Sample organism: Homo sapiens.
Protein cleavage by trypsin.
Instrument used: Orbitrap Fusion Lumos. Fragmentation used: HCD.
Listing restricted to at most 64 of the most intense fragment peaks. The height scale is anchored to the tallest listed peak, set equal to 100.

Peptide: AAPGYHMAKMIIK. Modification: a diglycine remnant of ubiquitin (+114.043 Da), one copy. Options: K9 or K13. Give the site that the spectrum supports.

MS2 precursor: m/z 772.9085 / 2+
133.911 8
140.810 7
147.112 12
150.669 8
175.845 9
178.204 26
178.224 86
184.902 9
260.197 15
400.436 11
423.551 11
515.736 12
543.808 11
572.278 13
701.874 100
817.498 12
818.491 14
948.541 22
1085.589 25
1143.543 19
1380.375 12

The site is K9, and the peptide is written AAPGYHMAK(+114.04)MIIK. When tested against y1+ at 147.112 and y2+ at 260.197, the placement at K9 holds and the placement at K13 does not.

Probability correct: 0.99
Assignments:
147.112 y1+
260.197 y2+
817.498 y6+
948.541 y7+
1085.589 y8+
701.874 y11++